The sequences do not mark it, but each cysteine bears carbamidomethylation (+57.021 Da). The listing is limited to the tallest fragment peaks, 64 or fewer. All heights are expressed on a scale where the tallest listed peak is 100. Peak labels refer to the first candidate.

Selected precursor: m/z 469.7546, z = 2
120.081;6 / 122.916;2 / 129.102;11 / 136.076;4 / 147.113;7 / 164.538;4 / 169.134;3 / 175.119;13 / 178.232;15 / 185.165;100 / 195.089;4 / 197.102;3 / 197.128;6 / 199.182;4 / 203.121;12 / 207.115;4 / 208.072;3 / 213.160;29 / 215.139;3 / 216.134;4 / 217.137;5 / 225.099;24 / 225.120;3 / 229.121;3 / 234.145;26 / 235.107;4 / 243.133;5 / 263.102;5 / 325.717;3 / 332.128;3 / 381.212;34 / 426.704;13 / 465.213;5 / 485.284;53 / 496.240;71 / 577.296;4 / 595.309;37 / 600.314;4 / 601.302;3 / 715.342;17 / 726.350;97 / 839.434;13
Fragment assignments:
147.11: y1 +K
234.15: y2 +S
381.21: y3 +F
496.24: y4 +N(+0.98)
595.31: y5 +V
726.35: y6 +M
839.43: y7 +I
213.16: b2 +VI
129.10: y1-H2O
216.13: y2-H2O
577.30: y5-H2O
185.17: a2
207.12: internal FS-CO
235.11: internal FS
263.10: internal N(+0.98)F
120.08: immonium F
Candidates, best first:
#1 VIMVN(+0.98)FSK [high]
Chemical formula: C43H71N9O12S; Intensity explained: 67%; Backbone bonds with an ion: 7 of 7; Organism: Trichoplusia ni; Precursor neutral mass: 937.495 Da

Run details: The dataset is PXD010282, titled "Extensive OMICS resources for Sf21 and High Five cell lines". Species listed for the study: Spodoptera frugiperda and Trichoplusia ni. Digestion protease: trypsin. The software merged each recognised isotope cluster into one peak at charge 1.